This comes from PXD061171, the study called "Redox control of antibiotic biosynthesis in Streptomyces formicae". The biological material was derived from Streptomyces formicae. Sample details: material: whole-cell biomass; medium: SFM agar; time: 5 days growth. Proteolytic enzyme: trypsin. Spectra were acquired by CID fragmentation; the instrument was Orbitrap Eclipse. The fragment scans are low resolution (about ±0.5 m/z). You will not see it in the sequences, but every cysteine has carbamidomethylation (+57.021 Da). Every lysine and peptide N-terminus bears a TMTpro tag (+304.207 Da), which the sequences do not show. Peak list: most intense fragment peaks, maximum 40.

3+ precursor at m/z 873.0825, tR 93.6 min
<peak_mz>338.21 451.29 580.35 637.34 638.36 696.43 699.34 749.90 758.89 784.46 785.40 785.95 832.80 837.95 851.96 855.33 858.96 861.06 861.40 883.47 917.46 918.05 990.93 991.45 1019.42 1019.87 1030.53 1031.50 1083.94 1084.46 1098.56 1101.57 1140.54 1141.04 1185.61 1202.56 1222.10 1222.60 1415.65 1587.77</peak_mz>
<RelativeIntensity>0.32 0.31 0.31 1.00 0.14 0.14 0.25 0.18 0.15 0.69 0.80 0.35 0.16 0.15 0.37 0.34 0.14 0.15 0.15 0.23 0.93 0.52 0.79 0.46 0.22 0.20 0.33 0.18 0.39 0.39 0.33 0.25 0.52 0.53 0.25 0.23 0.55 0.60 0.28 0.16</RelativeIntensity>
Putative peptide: YDLSEDASTETAM[Oxidation]VFGELYR
Confidence: 0.99
Modified residues: oxidation on M13 | Error: +1.2 ppm | Matched intensity: 73% | Bond coverage: 14 of 19 | Measured neutral mass: 2616.226 Da | Residues the ladder does not order: Y1-L3, E5-A7, T9-E10
Marked peaks: 338.21 y2; 451.29 y3; 580.35 y4; 637.34 y5; 638.36 y5 isotope; 696.43 b3; 699.34 b10-H2O++; 749.90 b11-H2O++; 758.89 b11++; 784.46 y6; 785.40 b12-H2O++; 858.96 b13-H2O++; 883.47 y7; 917.46 b14++; 918.05 y16++; 990.93 b15++; 1019.42 b16++; 1030.53 y8; 1031.50 y8 isotope; 1084.46 b17++; 1098.56 b7; 1101.57 y9; 1140.54 b18++; 1185.61 b8; 1202.56 y10; 1222.10 b19++; 1415.65 b10; 1587.77 b12